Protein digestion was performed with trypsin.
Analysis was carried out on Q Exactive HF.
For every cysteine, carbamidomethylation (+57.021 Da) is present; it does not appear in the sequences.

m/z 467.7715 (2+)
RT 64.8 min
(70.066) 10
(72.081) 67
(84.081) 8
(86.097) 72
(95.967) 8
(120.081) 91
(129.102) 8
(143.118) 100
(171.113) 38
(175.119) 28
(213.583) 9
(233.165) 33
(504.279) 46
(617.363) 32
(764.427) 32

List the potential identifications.
AVFLDLTR
Reliability: 0.99
Competing matches: none

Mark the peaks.
y1 +R: 175.12
y4 +DLT: 504.28
y5 +L: 617.36
y6 +F: 764.43
b2 +AV: 171.11
a2: 143.12
imm. V: 72.08
imm. L/I: 86.10
imm. F: 120.08

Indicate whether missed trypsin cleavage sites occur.
The peptide contains none.

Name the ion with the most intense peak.
That's a2 at m/z 143.118, in other words the first 2 residues (AV), charge 1+, minus CO.

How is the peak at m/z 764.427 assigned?
m/z 764.427 is assigned as y6, that is, the last 6 residues (FLDLTR), charge 1+.